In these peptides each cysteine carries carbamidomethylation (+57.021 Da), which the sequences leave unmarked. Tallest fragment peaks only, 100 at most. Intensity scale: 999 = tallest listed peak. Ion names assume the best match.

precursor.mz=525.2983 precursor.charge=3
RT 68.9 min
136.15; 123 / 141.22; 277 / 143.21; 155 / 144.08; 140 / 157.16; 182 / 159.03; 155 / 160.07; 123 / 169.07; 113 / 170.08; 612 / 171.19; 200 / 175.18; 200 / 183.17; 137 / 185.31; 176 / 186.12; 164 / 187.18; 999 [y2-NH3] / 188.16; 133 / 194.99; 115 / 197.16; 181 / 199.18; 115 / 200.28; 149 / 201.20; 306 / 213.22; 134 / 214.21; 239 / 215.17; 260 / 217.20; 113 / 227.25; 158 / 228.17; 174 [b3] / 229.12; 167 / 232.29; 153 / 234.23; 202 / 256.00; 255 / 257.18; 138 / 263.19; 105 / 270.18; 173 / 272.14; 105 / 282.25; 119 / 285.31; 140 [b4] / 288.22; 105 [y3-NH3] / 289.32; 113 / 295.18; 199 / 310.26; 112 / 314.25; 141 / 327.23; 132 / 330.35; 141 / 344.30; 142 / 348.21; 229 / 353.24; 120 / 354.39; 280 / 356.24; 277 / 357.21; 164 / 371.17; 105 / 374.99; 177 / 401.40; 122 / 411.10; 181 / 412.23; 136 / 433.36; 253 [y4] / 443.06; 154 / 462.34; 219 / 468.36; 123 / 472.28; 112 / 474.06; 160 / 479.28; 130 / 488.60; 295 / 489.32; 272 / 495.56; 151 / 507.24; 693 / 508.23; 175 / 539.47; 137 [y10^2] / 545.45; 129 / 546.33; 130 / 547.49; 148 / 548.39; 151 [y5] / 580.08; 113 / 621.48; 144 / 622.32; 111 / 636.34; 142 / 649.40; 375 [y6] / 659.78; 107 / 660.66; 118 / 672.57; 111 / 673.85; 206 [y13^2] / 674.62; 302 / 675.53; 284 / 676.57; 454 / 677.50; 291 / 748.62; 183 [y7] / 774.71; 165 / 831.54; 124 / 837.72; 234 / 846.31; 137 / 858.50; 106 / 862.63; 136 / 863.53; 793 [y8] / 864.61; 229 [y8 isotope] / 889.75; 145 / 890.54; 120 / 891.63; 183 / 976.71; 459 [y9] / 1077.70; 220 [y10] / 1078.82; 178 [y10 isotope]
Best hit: GGLGVITLDVTDKTGK
Estimated confidence: 99%
Alternative assignments: none
Modified residues: none; Theoretical neutral mass: 1572.8723 Da; Precursor mass error: +0.5 ppm; Intensity explained: 23%; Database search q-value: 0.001; Protein match: DNA gyrase subunit A (gyrA, Q9RT53); Position in protein: 734-749; Protein's organism: Deinococcus radiodurans; Measured neutral mass: 1572.873 Da; Order not shown by the fragments: G1-L3, V5-I6, K13-K16

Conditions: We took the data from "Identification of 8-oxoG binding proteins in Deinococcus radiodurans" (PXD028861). Sample origin: Deinococcus radiodurans R1 = ATCC 13939 = DSM 20539. Recorded for this sample: strain: R1 (ATCC 13939); material: whole-cell lysate; genotype: wild type; treatment: 8-oxoG-modified RNA bait; medium: TGY; time: harvested at OD600 0.8; extract: RNA affinity pull-down eluate. Proteolysis: trypsin. Fragmentation: HCD. Expect fragment mass errors of up to 0.5 m/z.